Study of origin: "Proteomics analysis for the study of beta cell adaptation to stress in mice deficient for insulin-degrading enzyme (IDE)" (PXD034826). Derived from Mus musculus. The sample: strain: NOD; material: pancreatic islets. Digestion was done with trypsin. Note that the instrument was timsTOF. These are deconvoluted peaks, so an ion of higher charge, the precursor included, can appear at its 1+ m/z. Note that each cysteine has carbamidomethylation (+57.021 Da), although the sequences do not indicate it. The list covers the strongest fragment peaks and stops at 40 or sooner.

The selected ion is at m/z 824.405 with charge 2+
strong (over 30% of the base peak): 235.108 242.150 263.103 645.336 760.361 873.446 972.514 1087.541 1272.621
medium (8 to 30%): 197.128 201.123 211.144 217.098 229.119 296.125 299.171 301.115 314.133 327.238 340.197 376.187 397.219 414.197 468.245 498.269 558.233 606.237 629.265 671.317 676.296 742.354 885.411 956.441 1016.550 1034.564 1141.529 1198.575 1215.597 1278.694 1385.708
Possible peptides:
1. FDLGQDVIDFTGHAL | 0.99
Mods: none
Elemental formula: C75H110N18O24
Bond coverage: 11 of 14
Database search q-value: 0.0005
Precursor neutral mass: 1646.795 Da
Peaks accounted for:
- 201.123: internal DL-CO
- 229.119: internal DL
- 235.108: a2
- 263.103: b2
- 299.171: internal LGQ
- 301.115: internal GQD
- 340.197: y3
- 376.187: b3
- 397.219: y4
- 414.197: internal DLGQ
- 498.269: y5
- 645.336: y6
- 676.296: b6
- 742.354: y7-H2O
- 760.361: y7
- 873.446: y8
- 972.514: y9
- 1087.541: y10
- 1198.575: y11-NH3
- 1215.597: y11
- 1272.621: y12
- 1385.708: y13